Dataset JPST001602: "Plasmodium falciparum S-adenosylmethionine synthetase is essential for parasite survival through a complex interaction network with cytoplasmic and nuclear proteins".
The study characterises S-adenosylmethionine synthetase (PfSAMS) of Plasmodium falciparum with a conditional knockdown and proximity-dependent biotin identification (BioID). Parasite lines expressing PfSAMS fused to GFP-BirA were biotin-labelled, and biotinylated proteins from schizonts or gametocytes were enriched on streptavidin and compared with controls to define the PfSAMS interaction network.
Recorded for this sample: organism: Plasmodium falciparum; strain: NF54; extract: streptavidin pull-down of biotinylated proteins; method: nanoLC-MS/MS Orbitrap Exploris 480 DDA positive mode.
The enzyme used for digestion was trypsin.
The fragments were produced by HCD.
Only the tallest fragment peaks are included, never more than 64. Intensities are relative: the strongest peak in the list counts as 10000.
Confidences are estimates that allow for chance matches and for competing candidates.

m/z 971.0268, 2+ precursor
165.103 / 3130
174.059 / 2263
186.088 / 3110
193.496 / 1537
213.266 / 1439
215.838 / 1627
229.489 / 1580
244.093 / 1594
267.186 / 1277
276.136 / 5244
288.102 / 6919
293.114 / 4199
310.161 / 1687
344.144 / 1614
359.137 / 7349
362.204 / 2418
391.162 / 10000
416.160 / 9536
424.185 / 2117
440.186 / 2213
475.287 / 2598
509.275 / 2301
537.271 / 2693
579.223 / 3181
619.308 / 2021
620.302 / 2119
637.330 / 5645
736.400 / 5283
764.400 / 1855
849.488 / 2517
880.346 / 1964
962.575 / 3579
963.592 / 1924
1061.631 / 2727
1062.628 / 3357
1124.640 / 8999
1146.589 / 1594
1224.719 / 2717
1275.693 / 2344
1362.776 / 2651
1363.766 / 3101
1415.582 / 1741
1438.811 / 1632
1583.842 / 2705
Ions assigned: y4 = 475.287; y9 = 1124.640; b2 +FQ = 276.136; b3 +D = 391.162
Best match: FQDIDVVPYYLINLTK
How sure: 0.90
Mods: none; Neutral mass: 1940.039 Da; Residues whose order the peaks leave open: F1-Q2, I4-V7, P8-I12, N13-K16